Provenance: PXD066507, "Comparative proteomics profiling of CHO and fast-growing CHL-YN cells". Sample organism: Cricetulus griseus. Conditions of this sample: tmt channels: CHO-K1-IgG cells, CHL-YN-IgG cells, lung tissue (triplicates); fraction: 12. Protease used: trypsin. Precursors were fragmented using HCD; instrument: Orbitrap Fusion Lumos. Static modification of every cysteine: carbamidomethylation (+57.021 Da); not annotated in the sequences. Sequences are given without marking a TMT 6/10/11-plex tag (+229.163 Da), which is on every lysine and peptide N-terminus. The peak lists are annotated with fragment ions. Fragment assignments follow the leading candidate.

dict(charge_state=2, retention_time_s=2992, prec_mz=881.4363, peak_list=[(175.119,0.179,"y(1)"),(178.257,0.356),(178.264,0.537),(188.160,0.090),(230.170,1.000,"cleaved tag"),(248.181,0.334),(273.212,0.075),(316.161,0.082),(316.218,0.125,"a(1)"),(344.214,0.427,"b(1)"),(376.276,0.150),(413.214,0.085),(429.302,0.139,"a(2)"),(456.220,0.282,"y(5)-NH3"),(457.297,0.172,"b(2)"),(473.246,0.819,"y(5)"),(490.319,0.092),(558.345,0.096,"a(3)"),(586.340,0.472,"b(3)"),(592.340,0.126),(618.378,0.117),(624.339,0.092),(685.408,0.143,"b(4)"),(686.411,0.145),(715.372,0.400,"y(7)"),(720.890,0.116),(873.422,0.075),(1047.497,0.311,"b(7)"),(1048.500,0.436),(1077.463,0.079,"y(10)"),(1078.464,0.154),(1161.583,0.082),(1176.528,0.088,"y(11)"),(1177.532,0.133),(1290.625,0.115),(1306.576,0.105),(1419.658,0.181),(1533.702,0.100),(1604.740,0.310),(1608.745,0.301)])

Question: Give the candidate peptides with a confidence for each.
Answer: NLEVSCDLEPGGSR
Confidence: 99%

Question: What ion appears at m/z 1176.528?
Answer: The ion y(11) gives the peak at m/z 1176.528; it corresponds to the last 11 residues (VSCDLEPGGSR), charge 1+.

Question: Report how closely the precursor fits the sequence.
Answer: Theoretical m/z = 881.4356, thus error = +0.8 ppm.

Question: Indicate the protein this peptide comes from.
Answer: 182 kDa tankyrase-1-binding protein (Tnks1bp1, A0A9J7JM77), residues 1293 to 1306; it is shared, with other genes numbering 1.